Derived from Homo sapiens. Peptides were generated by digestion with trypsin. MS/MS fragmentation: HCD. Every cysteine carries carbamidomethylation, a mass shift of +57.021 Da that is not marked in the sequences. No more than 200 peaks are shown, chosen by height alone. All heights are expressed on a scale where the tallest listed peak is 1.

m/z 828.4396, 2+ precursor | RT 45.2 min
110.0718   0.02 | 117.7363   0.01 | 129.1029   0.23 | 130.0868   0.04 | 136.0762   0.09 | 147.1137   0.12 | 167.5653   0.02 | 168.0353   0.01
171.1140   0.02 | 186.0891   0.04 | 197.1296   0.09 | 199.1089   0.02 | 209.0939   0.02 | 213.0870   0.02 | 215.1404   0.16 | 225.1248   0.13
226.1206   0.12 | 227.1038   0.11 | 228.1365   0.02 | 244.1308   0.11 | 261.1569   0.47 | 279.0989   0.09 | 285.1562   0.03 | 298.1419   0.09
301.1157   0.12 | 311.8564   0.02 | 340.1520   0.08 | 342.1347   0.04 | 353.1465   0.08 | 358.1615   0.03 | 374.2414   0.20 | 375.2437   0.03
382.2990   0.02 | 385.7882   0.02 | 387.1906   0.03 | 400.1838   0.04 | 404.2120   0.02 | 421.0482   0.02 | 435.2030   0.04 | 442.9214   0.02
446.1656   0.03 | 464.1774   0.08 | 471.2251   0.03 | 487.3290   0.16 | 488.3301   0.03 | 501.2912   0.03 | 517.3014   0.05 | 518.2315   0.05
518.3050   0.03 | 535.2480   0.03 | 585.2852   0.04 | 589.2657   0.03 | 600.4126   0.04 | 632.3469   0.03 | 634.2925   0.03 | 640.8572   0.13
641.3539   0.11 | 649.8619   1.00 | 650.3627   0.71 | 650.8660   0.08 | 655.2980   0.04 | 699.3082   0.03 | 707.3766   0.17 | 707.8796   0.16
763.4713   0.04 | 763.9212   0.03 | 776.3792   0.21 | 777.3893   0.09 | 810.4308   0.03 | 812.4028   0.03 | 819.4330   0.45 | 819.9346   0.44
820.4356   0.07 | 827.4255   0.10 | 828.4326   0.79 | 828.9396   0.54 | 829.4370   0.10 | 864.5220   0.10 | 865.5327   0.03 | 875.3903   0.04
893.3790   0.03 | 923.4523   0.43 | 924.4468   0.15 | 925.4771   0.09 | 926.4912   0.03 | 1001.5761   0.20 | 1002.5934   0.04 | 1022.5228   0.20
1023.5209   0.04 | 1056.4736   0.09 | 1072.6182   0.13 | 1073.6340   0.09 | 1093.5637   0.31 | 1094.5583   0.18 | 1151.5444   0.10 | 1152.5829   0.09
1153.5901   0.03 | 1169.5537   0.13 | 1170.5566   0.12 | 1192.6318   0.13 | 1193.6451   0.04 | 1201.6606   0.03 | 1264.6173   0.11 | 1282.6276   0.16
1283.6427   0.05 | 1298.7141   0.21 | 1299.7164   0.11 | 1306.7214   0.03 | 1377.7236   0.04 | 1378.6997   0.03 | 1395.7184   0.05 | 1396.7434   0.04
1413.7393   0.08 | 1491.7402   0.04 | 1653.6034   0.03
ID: ELDPEAHTYILLNK - 99%
PTMs: none
Monoisotopic mass: 1654.8566 Da
Cleavages seen: 13 of 13
Source protein: Melanoma-associated antigen E1 (MAGEE1, Q9HCI5)
Residues: 550-563
Protein's organism: Homo sapiens
Peaks accounted for: imm H = 110.0718, y1-18 = 129.1029, y1-17 = 130.0868, imm Y = 136.0762, y1 = 147.1137, int(PE-28) = 199.1089, int(PE-18) = 209.0939, int(DP) = 213.0870, a2 = 215.1404, b2-18 = 225.1248, int(PE) = 227.1038, int(LN) = 228.1365, y2-17 = 244.1308, y2 = 261.1569, int(PEA) = 298.1419, b3-18 = 340.1520, b3 = 358.1615, y3 = 374.2414, y3 iso1 = 375.2437, int(PEAH) = 435.2030, y4 = 487.3290, y4 iso1 = 488.3301, y8^2 = 501.2912, b10^2 = 585.2852, y5 = 600.4126, y11-18^2 = 640.8572, y11-18^2 iso1 = 641.3539, y11^2 = 649.8619, y11^2 iso1 = 650.3627, y11^2 iso2 = 650.8660, b6 = 655.2980, int(PEAHTY) = 699.3082, y12^2 = 707.3766, y12^2 iso1 = 707.8796, y6 = 763.4713, y13^2 = 763.9212, precursor-18^2 = 819.4330, precursor-18^2 iso1 = 819.9346, precursor-18^2 iso2 = 820.4356, y7 = 864.5220, y7 iso1 = 865.5327, b8-18 = 875.3903, y8 = 1001.5761, b9 = 1056.4736, y9 = 1072.6182, b10-18 = 1151.5444, b10 = 1169.5537, b10 iso1 = 1170.5566, y10 = 1201.6606, b11-18 = 1264.6173, b11 = 1282.6276, y11 = 1298.7141, y11 iso1 = 1299.7164, b12-18 = 1377.7236, b12 = 1395.7184, y12 = 1413.7393, b13-18 = 1491.7402